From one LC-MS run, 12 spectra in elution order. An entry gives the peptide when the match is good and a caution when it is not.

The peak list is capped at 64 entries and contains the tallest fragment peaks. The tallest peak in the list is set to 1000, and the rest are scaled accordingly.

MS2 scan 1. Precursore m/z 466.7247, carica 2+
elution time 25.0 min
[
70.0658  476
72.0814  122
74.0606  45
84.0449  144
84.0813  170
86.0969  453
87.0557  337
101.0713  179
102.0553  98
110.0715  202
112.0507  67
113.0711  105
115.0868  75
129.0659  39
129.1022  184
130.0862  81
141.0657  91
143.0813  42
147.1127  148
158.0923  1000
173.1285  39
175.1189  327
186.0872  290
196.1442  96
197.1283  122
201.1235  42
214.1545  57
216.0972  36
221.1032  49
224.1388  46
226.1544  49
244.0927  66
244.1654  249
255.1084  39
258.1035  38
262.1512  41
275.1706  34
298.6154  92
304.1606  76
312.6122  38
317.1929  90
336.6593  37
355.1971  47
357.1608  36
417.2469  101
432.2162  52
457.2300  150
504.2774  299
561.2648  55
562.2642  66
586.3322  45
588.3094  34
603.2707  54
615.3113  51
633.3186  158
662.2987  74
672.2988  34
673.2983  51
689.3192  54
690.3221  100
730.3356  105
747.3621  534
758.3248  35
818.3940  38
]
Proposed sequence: [+57.0215]-GANESLER (85%)
Formula: C36H61N13O16
Matched intensity: 52%
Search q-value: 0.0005
Peak labels:
y1+ 175.1189
y2+ 304.1606
y3+ 417.2469
y4+ 504.2774
y5+ 633.3186
y6+ 747.3621
y7+ 818.3940
b2+ 186.0872
b7+ 758.3248
y5-H2O+ 615.3113
y6-NH3+ 730.3356
a1+ 87.0557
a2+ 158.0923
internal-SL-CO 173.1285
internal-SL 201.1235
internal-NE-CO 216.0972
internal-NE 244.0927
imm. E-H2O 84.0449
imm. L/I 86.0969
imm. E 102.0553

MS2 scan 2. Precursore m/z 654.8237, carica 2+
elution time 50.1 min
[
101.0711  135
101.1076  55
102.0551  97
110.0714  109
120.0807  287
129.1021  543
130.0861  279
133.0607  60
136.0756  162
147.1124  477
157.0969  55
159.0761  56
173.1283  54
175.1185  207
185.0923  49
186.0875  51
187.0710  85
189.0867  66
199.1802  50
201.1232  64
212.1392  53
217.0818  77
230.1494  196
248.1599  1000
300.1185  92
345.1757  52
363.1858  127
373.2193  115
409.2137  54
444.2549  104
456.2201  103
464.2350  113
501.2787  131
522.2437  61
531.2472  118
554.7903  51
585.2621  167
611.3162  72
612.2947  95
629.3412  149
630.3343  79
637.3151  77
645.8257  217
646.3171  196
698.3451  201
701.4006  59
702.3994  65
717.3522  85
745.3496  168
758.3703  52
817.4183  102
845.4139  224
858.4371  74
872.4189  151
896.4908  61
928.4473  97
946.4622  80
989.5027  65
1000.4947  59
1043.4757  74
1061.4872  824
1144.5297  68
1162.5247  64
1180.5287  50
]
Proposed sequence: PSRDELFTDTK (99%)
Formula: C56H89N15O21
Matched intensity: 62%
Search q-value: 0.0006
Peak labels:
y1+ 147.1124
y2+ 248.1599
y3+ 363.1858
y4+ 464.2350
b2+ 185.0923
b4+ 456.2201
b5+ 585.2621
b6+ 698.3451
b7+ 845.4139
b8+ 946.4622
b9+ 1061.4872
b9++ 531.2472
b10+ 1162.5247
y1-H2O+ 129.1021
y1-NH3+ 130.0861
y2-H2O+ 230.1494
y3-H2O+ 345.1757
b8-H2O+ 928.4473
b9-H2O+ 1043.4757
b9-H2O++ 522.2437
b10-H2O+ 1144.5297
a2+ 157.0969
a7+ 817.4183
internal-TD-CO 189.0867
internal-TD 217.0818
imm. K 101.1076
imm. E 102.0551
imm. F 120.0807

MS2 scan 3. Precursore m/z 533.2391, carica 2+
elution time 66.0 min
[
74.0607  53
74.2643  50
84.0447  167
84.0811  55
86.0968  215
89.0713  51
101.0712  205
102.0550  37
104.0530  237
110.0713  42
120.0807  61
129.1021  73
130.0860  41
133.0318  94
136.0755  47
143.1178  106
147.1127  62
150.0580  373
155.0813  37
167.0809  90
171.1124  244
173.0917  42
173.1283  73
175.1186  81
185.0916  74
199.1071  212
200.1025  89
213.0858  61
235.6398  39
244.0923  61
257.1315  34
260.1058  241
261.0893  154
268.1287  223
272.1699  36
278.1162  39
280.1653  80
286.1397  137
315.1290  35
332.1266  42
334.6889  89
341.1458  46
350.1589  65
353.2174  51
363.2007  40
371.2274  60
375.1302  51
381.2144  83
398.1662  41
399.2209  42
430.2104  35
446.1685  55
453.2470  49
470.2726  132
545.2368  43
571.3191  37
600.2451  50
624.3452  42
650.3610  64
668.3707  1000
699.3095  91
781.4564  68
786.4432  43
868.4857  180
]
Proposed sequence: VAMQDATAQM (99%)
Formula: C42H72N12O16S2
Matched intensity: 33%
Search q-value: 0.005
Peak labels:
y1+ 150.0580
y2+ 278.1162
b2+ 171.1124
b4+ 430.2104
b5+ 545.2368
y2-H2O+ 260.1058
y2-NH3+ 261.0893
y3-NH3+ 332.1266
b7-H2O+ 699.3095
a2+ 143.1178
internal-QDA 315.1290
internal-MQD 375.1302
internal-AMQD 446.1685
imm. T 74.0607
imm. Q-NH3 84.0447
imm. Q 101.0712
imm. M 104.0530

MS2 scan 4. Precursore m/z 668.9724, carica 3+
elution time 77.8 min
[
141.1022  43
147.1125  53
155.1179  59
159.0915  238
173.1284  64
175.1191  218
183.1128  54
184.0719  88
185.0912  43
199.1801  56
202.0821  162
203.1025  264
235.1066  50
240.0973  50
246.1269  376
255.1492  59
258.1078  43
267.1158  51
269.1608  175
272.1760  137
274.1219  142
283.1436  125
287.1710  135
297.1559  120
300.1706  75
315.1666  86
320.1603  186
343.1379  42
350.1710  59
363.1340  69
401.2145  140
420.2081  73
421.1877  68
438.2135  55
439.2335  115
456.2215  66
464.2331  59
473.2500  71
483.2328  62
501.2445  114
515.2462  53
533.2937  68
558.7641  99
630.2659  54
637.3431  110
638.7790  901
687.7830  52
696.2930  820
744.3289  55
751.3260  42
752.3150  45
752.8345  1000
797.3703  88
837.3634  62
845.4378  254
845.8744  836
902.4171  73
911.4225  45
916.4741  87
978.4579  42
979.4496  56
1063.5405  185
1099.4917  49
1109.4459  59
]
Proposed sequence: GGSLWLN[+0.9840]C[+57.0215]STNC[+57.0215]PRPER (99%)
Formula: C82H129N27O28S2
Matched intensity: 64%
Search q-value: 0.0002
Peak labels:
y1+ 175.1191
y3+ 401.2145
y8++ 515.2462
y9++ 558.7641
y10++ 638.7790
y11++ 696.2930
y12++ 752.8345
y13++ 845.8744
y14++ 902.4171
b3+ 202.0821
b4+ 315.1666
b5+ 501.2445
y5-NH3+ 637.3431
y6-NH3+ 797.3703
y7-NH3+ 911.4225
y9-NH3+ 1099.4917
y10-NH3++ 630.2659
y11-NH3++ 687.7830
y12-NH3++ 744.3289
y13-NH3++ 837.3634
b3-H2O+ 184.0719
b4-H2O+ 297.1559
b5-H2O+ 483.2328
a4+ 287.1710
a5+ 473.2500
internal-LW-CO 272.1760
internal-LW 300.1706
imm. W 159.0915

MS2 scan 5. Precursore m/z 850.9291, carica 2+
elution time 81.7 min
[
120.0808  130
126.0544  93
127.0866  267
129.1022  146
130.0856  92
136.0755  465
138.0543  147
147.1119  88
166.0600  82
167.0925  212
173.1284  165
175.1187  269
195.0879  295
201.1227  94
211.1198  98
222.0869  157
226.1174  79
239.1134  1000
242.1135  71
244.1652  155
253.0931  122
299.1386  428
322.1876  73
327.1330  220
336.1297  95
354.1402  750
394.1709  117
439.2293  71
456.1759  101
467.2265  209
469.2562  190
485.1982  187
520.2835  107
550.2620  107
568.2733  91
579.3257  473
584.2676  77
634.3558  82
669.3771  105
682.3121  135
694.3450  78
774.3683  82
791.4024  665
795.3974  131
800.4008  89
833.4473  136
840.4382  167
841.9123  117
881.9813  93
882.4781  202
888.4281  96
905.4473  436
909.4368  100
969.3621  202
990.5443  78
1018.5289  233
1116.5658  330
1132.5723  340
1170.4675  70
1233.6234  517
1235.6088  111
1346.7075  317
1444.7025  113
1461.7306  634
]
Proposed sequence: THN[+0.9840]LTNLNPDLQYR with an M+1 precursor (90%)
Formula: C73H114N22O25
Matched intensity: 59%
Peak labels:
y1+ 175.1187
y4+ 579.3257
y5+ 694.3450
y6+ 791.4024
y7+ 905.4473
y8+ 1018.5289
y9+ 1132.5723
y10+ 1233.6234
y11+ 1346.7075
y12+ 1461.7306
b2+ 239.1134
b3+ 354.1402
b4+ 467.2265
b5+ 568.2733
b6+ 682.3121
b7+ 795.3974
b8+ 909.4368
y6-NH3+ 774.3683
y7-NH3+ 888.4281
y12-NH3+ 1444.7025
b3-H2O+ 336.1297
b5-H2O+ 550.2620
a2+ 211.1198
a4+ 439.2293
prec-NH3++ 841.9123
internal-HN[+0.9840] 253.0931
imm. Y 136.0755

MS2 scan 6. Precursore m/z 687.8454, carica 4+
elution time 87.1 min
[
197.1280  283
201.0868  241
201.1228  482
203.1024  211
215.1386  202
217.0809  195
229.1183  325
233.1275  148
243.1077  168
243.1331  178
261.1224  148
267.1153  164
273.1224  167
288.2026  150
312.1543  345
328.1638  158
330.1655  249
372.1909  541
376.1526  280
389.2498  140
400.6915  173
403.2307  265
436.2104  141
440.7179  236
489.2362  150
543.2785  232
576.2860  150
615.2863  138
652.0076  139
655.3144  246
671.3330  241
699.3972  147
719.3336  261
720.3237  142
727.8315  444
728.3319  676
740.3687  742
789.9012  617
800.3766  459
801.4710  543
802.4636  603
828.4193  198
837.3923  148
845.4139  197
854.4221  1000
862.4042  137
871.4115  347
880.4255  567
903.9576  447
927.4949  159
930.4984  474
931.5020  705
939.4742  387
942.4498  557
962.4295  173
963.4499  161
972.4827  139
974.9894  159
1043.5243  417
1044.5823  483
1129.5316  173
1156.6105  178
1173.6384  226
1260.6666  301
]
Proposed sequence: K[+57.0215]EIDQEAAVEVSQLRDPQHDLDR (50%); else KE[+57.0215]IDQEAAVEVSQLRDPQHDLDR (5%); else KEID[+57.0215]QEAAVEVSQLRDPQHDLDR (5%); else [+57.0215]-KEIDQEAAVEVSQLRDPQHDLDR (5%)
The peaks do not settle the modification site.
Peak labels (first sequence):
y3+ 403.2307
y5+ 655.3144
y5++ 328.1638
y7+ 880.4255
y7++ 440.7179
y9++ 576.2860
y12++ 740.3687
y13++ 789.9012
y14++ 854.4221
y15++ 903.9576
y16++ 939.4742
y17++ 974.9894
b4+ 543.2785
b5+ 671.3330
b6+ 800.3766
b6++ 400.6915
b7+ 871.4115
b7++ 436.2104
b8+ 942.4498
y2-NH3+ 273.1224
y14-H2O++ 845.4139

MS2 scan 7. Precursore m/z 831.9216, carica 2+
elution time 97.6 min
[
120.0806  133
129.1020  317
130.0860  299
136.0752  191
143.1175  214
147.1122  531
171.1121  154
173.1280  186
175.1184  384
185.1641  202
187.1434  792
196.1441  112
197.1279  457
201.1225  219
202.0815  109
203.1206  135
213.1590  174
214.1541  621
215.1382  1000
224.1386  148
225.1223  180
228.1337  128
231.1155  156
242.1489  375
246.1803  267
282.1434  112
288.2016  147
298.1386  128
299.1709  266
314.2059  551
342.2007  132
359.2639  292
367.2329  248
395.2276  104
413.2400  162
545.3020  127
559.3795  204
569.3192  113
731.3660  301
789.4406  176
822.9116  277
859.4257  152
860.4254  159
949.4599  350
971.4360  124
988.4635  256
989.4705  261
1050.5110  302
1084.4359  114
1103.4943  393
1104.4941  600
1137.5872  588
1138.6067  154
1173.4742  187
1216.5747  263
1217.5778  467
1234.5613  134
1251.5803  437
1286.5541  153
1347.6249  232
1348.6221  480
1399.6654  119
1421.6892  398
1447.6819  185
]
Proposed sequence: QLGLNSTC[+57.0215]DDSILVK (99%)
Formula: C69H119N19O26S
Matched intensity: 37%
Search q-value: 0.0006
Peak labels:
y1+ 147.1122
y2+ 246.1803
y3+ 359.2639
y5+ 559.3795
y8+ 949.4599
y9+ 1050.5110
y11+ 1251.5803
y13+ 1421.6892
b2+ 242.1489
b3+ 299.1709
y1-H2O+ 129.1020
y1-NH3+ 130.0860
y11-NH3+ 1234.5613
b2-H2O+ 224.1386
b2-NH3+ 225.1223
b3-NH3+ 282.1434
b11-H2O+ 1173.4742
b12-H2O+ 1286.5541
a2+ 214.1541
prec-H2O++ 822.9116
internal-SIL 314.2059

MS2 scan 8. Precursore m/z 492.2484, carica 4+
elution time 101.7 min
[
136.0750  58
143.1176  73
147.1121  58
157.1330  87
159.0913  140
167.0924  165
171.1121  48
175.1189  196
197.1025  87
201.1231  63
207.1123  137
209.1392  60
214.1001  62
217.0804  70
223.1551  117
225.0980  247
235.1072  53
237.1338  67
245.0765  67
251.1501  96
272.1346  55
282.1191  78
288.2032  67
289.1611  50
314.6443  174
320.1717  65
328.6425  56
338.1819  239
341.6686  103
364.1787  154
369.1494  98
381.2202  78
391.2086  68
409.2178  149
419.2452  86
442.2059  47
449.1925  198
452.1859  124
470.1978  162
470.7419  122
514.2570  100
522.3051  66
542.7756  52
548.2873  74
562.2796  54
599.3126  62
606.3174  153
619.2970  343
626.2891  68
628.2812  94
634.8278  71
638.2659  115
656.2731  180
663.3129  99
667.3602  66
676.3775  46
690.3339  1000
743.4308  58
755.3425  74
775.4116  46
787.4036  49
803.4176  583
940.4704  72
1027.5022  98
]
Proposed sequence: [+57.0215]-SSHTWVALSHIAGLC[+57.0215]NR (60%); else SSH[+57.0215]TWVALSHIAGLC[+57.0215]NR (15%)
The peaks do not settle the modification site.
Peak labels (first sequence):
y1+ 175.1189
y2+ 289.1611
y3+ 449.1925
y3++ 225.0980
y4+ 562.2796
y5+ 619.2970
y6+ 690.3339
y7+ 803.4176
y8+ 940.4704
y8++ 470.7419
y9+ 1027.5022
y9++ 514.2570
y11++ 606.3174
b3+ 369.1494
b4+ 470.1978
b5+ 656.2731
b5++ 328.6425
b6+ 755.3425
y2-NH3+ 272.1346
b4-H2O+ 452.1859
b5-H2O+ 638.2659
a4+ 442.2059
a5+ 628.2812
internal-VA-CO 143.1176
internal-VA 171.1121
internal-LS 201.1231
internal-HI-CO 223.1551
internal-HI 251.1501
internal-LSH-H2O 320.1717
internal-LSH 338.1819
internal-ALSH 409.2178
imm. W 159.0913

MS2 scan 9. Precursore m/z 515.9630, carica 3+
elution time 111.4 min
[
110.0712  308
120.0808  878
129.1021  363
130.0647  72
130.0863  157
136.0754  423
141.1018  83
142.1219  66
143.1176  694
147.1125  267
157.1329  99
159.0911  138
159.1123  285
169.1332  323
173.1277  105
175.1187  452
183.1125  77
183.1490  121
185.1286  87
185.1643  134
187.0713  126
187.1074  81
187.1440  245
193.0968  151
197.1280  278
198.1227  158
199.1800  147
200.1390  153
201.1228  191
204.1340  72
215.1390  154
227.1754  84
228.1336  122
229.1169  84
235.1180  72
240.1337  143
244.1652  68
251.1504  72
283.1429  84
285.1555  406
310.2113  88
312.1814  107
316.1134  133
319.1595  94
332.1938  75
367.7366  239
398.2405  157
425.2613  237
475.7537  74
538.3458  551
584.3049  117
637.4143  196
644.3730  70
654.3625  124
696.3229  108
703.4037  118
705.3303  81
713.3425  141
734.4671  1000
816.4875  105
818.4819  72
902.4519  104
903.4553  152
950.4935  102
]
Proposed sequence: [+57.0215]-LNLGEEVPVIIHR (75%)
Peak labels:
y1+ 175.1187
y2+ 312.1814
y3+ 425.2613
y4+ 538.3458
y5+ 637.4143
y6+ 734.4671
y6++ 367.7366
b2+ 285.1555
b3+ 398.2405
b5+ 584.3049
b6+ 713.3425
b6-NH3+ 696.3229
a1+ 143.1176
internal-PVI 310.2113
internal-GEE 316.1134
imm. H 110.0712

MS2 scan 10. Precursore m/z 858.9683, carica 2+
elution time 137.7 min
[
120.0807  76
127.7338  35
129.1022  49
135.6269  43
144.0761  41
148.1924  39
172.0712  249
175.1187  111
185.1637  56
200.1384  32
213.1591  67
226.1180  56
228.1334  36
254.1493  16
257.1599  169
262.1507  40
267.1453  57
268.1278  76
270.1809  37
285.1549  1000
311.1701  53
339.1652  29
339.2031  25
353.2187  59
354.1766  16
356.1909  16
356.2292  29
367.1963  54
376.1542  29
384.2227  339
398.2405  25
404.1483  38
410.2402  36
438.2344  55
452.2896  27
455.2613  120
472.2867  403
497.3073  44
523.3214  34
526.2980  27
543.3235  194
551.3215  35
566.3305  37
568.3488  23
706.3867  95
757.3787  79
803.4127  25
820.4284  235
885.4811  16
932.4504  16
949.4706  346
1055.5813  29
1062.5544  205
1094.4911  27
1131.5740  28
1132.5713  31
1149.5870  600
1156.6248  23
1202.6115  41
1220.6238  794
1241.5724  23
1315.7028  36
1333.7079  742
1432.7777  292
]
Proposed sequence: NGLVIASLENYAPLSR (99%)
Formula: C76H125N21O24
Matched intensity: 86%
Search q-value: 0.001
Peak labels:
y1+ 175.1187
y2+ 262.1507
y4+ 472.2867
y5+ 543.3235
y6+ 706.3867
y7+ 820.4284
y8+ 949.4706
y9+ 1062.5544
y10+ 1149.5870
y11+ 1220.6238
y12+ 1333.7079
y13+ 1432.7777
b2+ 172.0712
b3+ 285.1549
b4+ 384.2227
b5+ 497.3073
b6+ 568.3488
y4-NH3+ 455.2613
y5-NH3+ 526.2980
y8-NH3+ 932.4504
y10-H2O+ 1131.5740
y11-H2O+ 1202.6115
y12-H2O+ 1315.7028
b3-H2O+ 267.1453
b3-NH3+ 268.1278
b4-NH3+ 367.1963
b6-NH3+ 551.3215
a2+ 144.0761
a3+ 257.1599
a4+ 356.2292
internal-LV-CO 185.1637
internal-LV 213.1591
internal-GLV 270.1809
y10-H2O+ M+1 1132.5713

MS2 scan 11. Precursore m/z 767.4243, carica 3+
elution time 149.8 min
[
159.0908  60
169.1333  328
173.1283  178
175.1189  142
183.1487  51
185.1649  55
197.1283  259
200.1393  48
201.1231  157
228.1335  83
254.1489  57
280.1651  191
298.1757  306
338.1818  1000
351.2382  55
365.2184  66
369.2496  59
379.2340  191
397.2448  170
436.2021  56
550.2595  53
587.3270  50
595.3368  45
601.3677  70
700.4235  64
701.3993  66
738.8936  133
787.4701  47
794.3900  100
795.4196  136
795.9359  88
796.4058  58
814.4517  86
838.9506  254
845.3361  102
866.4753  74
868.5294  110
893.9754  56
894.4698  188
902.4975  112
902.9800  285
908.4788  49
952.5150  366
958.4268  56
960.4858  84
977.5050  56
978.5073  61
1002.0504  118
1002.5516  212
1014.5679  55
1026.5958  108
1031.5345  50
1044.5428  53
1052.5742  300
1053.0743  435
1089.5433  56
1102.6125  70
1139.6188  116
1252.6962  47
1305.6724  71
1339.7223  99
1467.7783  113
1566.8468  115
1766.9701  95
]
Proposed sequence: PVTVVQSIGTEVIGTLRPDYR (99%)
Formula: C102H170N28O32
Matched intensity: 67%
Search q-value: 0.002
Peak labels:
y1+ 175.1189
y2+ 338.1818
y4+ 550.2595
y10++ 595.3368
y13++ 738.8936
y15++ 838.9506
y16++ 902.9800
y17++ 952.5150
y18++ 1002.0504
y19++ 1052.5742
b2+ 197.1283
b3+ 298.1757
b4+ 397.2448
y8-NH3+ 960.4858
y16-H2O++ 893.9754
y16-NH3++ 894.4698
b3-H2O+ 280.1651
b4-H2O+ 379.2340
a2+ 169.1333
a4+ 369.2496
internal-VT-CO 173.1283
internal-VQ-CO 200.1393
internal-VT 201.1231
internal-VQ 228.1335
y18++ M+1 1002.5516
y19++ M+1 1053.0743

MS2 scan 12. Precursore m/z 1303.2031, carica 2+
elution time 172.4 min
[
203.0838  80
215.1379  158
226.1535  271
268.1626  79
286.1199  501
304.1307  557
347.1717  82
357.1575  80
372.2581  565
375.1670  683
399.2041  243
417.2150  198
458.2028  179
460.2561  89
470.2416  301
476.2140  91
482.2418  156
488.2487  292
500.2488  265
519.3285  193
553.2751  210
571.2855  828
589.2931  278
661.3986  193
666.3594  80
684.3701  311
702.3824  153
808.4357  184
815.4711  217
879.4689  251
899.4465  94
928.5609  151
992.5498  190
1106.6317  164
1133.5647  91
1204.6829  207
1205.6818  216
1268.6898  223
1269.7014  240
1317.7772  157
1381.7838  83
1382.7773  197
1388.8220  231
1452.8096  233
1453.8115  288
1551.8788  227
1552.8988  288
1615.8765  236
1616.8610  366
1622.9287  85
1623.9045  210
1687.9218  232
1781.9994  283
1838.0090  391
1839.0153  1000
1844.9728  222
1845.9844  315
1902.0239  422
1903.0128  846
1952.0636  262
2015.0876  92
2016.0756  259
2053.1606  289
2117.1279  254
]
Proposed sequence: ATMALTLGGTAYAIYLLAM[+15.9949]AAFPKK with an M+2 precursor (99%)
Formula: C121H195N27O32S2
Matched intensity: 76%
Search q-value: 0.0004
Peak labels:
y3+ 372.2581
y4+ 519.3285
y6+ 661.3986
y7+ 808.4357
y8+ 879.4689
y9+ 992.5498
y11+ 1268.6898
y12+ 1381.7838
y13+ 1452.8096
y14+ 1615.8765
y17+ 1844.9728
y18+ 1902.0239
y19+ 2015.0876
b3+ 304.1307
b4+ 375.1670
b5+ 488.2487
b6+ 589.2931
b7+ 702.3824
y8-CH4SO+ 815.4711
y9-CH4SO+ 928.5609
y12-CH4SO+ 1317.7772
y13-CH4SO+ 1388.8220
y14-CH4SO+ 1551.8788
y15-CH4SO+ 1622.9287
y18-CH4SO+ 1838.0090
b3-H2O+ 286.1199
b4-H2O+ 357.1575
b5-H2O+ 470.2416
b6-H2O+ 571.2855
b7-H2O+ 684.3701
b10-H2O+ 899.4465
b12-H2O+ 1133.5647
a4+ 347.1717
a5+ 460.2561
internal-MA 203.0838
internal-LT 215.1379
internal-PK 226.1535
internal-TMAL 417.2150
y11+ M+1 1269.7014
y12+ M+1 1382.7773
y13+ M+1 1453.8115
y18-CH4SO+ M+1 1839.0153
y17+ M+1 1845.9844
y18+ M+1 1903.0128
y19+ M+1 2016.0756

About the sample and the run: Species: Mus musculus. Experimental condition: genotype: wild type. Protease used: trypsin. Fragment spectra were generated by HCD and measured on Q Exactive Plus.